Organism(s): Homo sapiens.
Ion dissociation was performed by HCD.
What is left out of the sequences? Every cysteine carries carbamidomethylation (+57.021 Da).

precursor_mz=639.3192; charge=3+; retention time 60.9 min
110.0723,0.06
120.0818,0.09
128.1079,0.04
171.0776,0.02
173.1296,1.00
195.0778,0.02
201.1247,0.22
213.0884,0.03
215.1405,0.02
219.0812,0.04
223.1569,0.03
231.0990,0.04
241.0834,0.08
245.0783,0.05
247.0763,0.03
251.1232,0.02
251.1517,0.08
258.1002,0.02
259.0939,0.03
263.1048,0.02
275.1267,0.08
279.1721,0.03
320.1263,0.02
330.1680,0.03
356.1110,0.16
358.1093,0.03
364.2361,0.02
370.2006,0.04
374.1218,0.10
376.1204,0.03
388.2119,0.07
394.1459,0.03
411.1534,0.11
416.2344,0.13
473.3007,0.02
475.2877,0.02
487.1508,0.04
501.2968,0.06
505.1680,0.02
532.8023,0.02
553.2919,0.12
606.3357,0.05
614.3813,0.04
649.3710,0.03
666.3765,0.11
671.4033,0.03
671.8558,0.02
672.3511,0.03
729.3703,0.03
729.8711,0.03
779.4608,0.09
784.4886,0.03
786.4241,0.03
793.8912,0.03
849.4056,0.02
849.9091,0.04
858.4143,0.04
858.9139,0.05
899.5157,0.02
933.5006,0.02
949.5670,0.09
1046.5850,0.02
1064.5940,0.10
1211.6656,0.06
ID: SLEEDMFDGLILHHLF, probability 99%
Molecular formula: C88H130N20O26S; Precursor error: +9.0 ppm; From protein: Gamma-parvin (PARVG, Q9HBI0); Location: 67-82; Species: Homo sapiens; Neutral mass: 1914.936 Da; Order not fixed by the main ion series: S1-L2, G9-L10, L15-F16
Annotation: 110.0723 [H immonium], 120.0818 [F immonium], 173.1296 [a2], 201.1247 [b2], 219.0812 [DM-CO internal], 223.1569 [LH-CO internal], 231.0990 [EE-CO internal], 241.0834 [EE-H2O internal], 245.0783 [ED internal], 247.0763 [DM internal], 251.1517 [LH internal], 259.0939 [EE internal], 263.1048 [FD internal], 275.1267 [HH internal], 279.1721 [y2], 320.1263 [FDG internal], 330.1680 [b3], 356.1110 [EED-H2O internal], 358.1093 [EDM-H2O internal], 364.2361 [ILH internal], 374.1218 [EED internal], 376.1204 [EDM internal], 388.2119 [LHH internal], 394.1459 [DMF internal], 416.2344 [y3], 475.2877 [y8 2+], 501.2968 [ILHH internal], 532.8023 [y9 2+], 553.2919 [y4], 606.3357 [y10 2+], 666.3765 [y5], 671.8558 [y11 2+], 672.3511 [y11 2+ iso1], 729.3703 [y12 2+], 729.8711 [y12 2+ iso1], 779.4608 [y6], 793.8912 [y13 2+], 849.4056 [y14-H2O 2+], 849.9091 [y14-H2O 2+ iso1], 858.4143 [y14 2+], 858.9139 [y14 2+ iso1], 949.5670 [y8], 1046.5850 [y9-H2O], 1064.5940 [y9], 1211.6656 [y10]